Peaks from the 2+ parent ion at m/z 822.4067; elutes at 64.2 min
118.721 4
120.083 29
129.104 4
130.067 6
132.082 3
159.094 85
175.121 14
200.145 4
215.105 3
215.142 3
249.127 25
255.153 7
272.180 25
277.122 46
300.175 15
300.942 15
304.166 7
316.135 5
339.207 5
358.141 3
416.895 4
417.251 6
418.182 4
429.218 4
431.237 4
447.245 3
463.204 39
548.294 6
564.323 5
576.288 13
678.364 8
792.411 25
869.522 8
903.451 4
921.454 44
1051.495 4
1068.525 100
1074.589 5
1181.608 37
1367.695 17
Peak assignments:
y1: 175.12
y2: 304.17
y3: 417.25
y4: 564.32
y5: 678.36
y6: 792.41
y7: 921.45
y8: 1068.53
y9: 1181.61
y10: 1367.70
b2: 277.12
b3: 463.20
b4: 576.29
y7-H2O: 903.45
y8-NH3: 1051.50
a2: 249.13
a4: 548.29
internal-WL-CO: 272.18
internal-WL: 300.18
internal-EW: 316.14
internal-ENN: 358.14
internal-EWL: 429.22
internal-WLF: 447.25
imm. F: 120.08
imm. W: 159.09
Possible peptides:
#1 FEWLFENNFLER: 0.99
Modified residues: none; Calculated monoisotopic mass: 1642.7780 Da; Intensity explained: 88%; From protein: Ribonucleoside-diphosphate reductase (nrdE, A0A9Q3XV17); Position in protein: 59-70; Residues the ladder does not order: F1-E2

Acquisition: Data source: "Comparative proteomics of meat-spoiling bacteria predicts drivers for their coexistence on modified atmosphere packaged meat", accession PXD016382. The sample: material: bacterial cells; medium: meat simulation medium; time: exponential growth phase. The protease here was trypsin. Instrument: Q Exactive HF-X, HCD.